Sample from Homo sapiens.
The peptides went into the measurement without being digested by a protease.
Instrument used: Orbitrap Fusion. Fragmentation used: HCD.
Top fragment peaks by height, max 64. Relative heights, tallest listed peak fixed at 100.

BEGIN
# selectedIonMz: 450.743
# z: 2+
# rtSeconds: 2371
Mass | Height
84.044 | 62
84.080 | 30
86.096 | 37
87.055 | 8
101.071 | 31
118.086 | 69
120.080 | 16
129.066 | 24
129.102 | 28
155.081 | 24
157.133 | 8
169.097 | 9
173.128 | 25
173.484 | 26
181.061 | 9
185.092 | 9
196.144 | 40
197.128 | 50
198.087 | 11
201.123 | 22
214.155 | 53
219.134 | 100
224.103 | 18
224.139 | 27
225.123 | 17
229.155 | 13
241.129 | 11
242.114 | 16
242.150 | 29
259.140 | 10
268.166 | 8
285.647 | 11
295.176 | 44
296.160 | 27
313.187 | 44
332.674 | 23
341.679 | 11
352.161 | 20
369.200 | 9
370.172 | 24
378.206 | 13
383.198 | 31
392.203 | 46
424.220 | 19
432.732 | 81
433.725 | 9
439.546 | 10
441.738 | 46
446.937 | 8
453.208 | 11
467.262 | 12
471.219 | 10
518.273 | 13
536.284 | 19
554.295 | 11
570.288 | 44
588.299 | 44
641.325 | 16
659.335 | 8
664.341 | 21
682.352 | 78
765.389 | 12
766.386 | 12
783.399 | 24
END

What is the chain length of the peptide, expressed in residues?
Peptide length = 9 residues.

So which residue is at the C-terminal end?
It is valine (V).

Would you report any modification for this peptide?
No reportable modification.

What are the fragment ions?
* 118.09 = y1
* 219.13 = y2
* 588.30 = y6
* 659.34 = y7
* 242.15 = b2
* 313.19 = b3
* 467.26 = b5
* 554.30 = b6
* 682.35 = b7
* 783.40 = b8
* 201.12 = y2-18
* 570.29 = y6-18
* 641.33 = y7-18
* 224.14 = b2-18
* 225.12 = b2-17
* 295.18 = b3-18
* 296.16 = b3-17
* 536.28 = b6-18
* 664.34 = b7-18
* 765.39 = b8-18
* 101.07 = a1
* 214.16 = a2
* 441.74 = prec-18^2
* 155.08 = PG internal
* 169.10 = AP internal
* 224.10 = PGS-18 internal
* 242.11 = PGS internal
* 370.17 = PGSQ internal
* 471.22 = PGSQT internal
* 84.04 = imm(Q-17)
* 86.10 = imm(L/I)

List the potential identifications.
- QIAPGSQTV: 99%